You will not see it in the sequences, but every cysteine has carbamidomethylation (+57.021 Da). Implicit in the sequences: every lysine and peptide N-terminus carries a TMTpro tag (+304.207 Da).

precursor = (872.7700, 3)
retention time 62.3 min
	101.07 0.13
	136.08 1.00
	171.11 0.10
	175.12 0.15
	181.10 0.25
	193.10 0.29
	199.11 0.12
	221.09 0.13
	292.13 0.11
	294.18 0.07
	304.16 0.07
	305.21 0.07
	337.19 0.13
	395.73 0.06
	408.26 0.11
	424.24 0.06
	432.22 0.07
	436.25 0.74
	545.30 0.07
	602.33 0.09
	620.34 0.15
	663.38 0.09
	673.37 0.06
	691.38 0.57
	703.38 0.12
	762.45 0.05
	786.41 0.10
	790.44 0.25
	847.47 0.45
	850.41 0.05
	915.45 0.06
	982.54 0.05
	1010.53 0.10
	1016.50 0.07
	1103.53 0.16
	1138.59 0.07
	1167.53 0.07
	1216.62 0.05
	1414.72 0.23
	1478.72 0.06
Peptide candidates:
1. MPSAVGYQPTLSTEM[Oxidation]GTLQER, probability 0.99
Error: -0.5 ppm; Explained intensity: 95%; From protein: ATP synthase subunit beta, chloroplastic (atpB, P19366); Neutral mass: 2615.288 Da; Residues the ladder does not order: P2-S3, P9-L11, S12-E14, G16-T17
Peaks accounted for: Imm-Q (101.07) | Imm-Y (136.08) | int(AV) (171.11) | y(1) (175.12) | int(PT-H2O) (181.10) | int(GY-CO) (193.10) | int(PT) (199.11) | int(GY) (221.09) | int(YQ) (292.13) | y(2) (304.16) | cleaved tag (305.21) | a(1) (408.26) | y(3) (432.22) | b(1) (436.25) | y(4) (545.30) | b(3)-H2O (602.33) | b(3) (620.34) | a(4) (663.38) | b(4)-H2O (673.37) | b(4) (691.38) | y(6) (703.38) | a(5) (762.45) | y(7)-CH4SO (786.41) | b(5) (790.44) | b(6) (847.47) | y(7) (850.41) | y(8)-CH4SO (915.45) | a(7) (982.54) | b(7) (1010.53) | y(9)-CH4SO (1016.50) | y(10)-CH4SO (1103.53) | b(8) (1138.59) | y(10) (1167.53) | y(11)-CH4SO (1216.62) | y(13)-CH4SO (1414.72) | y(13) (1478.72)

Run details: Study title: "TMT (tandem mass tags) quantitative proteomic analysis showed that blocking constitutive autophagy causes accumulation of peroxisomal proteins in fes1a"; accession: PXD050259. Organism of origin: Arabidopsis thaliana. Experimental condition: material: seedlings; medium: MS solid medium. The enzyme used for digestion was trypsin. Which instrument and fragmentation? Q Exactive HF and HCD.